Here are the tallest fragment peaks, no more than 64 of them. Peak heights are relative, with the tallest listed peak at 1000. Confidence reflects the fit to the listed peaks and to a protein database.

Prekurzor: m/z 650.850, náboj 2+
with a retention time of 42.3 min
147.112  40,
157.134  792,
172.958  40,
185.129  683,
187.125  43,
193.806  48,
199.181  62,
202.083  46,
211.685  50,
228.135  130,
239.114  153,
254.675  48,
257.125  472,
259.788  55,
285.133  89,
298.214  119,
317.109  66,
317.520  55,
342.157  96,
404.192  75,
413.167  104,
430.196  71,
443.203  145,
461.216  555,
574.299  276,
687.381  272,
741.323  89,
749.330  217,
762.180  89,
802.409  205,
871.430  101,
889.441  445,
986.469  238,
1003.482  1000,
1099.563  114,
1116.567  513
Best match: ALLNSDLIGFHT - very strong, 99%
Calculated mass: 1299.6823 Da
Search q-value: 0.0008
Measured neutral mass: 1299.685 Da
Termini: one end was not made by the enzyme
Peak assignments:
147.112  40 unassigned,
157.134  792 a2,
172.958  40 unassigned,
185.129  683 b2,
187.125  43 unassigned,
193.806  48 unassigned,
199.181  62 unassigned,
202.083  46 internal NS,
211.685  50 unassigned,
228.135  130 internal LN,
239.114  153 y2-H2O,
254.675  48 unassigned,
257.125  472 y2,
259.788  55 unassigned,
285.133  89 internal FH,
298.214  119 b3,
317.109  66 internal NSD,
317.520  55 unassigned,
342.157  96 internal GFH,
404.192  75 y3,
413.167  104 unassigned,
430.196  71 internal LNSD,
443.203  145 y4-H2O,
461.216  555 y4,
574.299  276 y5,
687.381  272 y6,
741.323  89 unassigned,
749.330  217 unassigned,
762.180  89 unassigned,
802.409  205 y7,
871.430  101 y8-H2O,
889.441  445 y8,
986.469  238 unassigned,
1003.482  1000 y9,
1099.563  114 unassigned,
1116.567  513 y10

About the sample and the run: The analysed material came from Arabidopsis thaliana. The peptides come from proteins digested with trypsin.